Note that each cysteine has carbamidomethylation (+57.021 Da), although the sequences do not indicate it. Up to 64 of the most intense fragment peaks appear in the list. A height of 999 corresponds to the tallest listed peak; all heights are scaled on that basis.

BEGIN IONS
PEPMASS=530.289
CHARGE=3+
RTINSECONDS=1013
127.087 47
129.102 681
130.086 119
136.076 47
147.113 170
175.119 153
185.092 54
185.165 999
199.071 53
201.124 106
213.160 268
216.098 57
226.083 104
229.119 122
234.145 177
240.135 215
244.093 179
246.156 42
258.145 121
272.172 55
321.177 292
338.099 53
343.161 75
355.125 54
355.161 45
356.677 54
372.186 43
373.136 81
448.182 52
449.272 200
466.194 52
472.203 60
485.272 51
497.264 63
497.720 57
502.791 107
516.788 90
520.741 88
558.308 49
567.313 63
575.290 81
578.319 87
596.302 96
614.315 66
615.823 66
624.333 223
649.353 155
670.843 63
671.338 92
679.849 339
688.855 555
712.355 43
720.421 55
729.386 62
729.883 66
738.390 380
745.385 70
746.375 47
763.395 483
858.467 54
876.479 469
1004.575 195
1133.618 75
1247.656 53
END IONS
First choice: IVENEKINAEKSSK, 99%
Modified residues: none
Monoisotopic mass: 1587.8468 Da
Explained intensity: 84%
Bonds covered: 13 of 13
Protein: Protein dpy-30 homolog (DPY30, Q9C005)
Organism: Homo sapiens
Peaks accounted for: y1-H2O = 129.102, y1-NH3 = 130.086, y1 = 147.113, a2 = 185.165, int(VE-CO) = 201.124, b2 = 213.160, int(EN-CO) = 216.098, int(EN-H2O) = 226.083, int(VE) = 229.119, y2 = 234.145, int(EK-H2O) = 240.135, int(EN) = 244.093, int(EK) = 258.145, y3 = 321.177, int(VEN) = 343.161, int(ENE-H2O) = 355.125, int(NEK) = 372.186, int(ENE) = 373.136, y4 = 449.272, int(VENE) = 472.203, int(NEKI) = 485.272, y9++ = 502.791, y10-H2O++ = 558.308, y10++ = 567.313, y5 = 578.319, y11-NH3++ = 615.823, y11++ = 624.333, y6 = 649.353, y12-H2O++ = 679.849, y12++ = 688.855, y13-H2O++ = 729.386, y13-NH3++ = 729.883, y13++ = 738.390, y7-H2O = 745.385, y7-NH3 = 746.375, y7 = 763.395, y8-H2O = 858.467, y8 = 876.479, y9 = 1004.575, y10 = 1133.618, y11 = 1247.656

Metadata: The sample comes from Homo sapiens. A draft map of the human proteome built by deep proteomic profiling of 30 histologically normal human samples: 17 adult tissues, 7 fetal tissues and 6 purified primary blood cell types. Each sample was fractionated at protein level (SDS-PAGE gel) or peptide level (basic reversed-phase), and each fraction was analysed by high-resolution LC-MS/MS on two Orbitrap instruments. The digestion used trypsin. MS2 fragmentation method: HCD.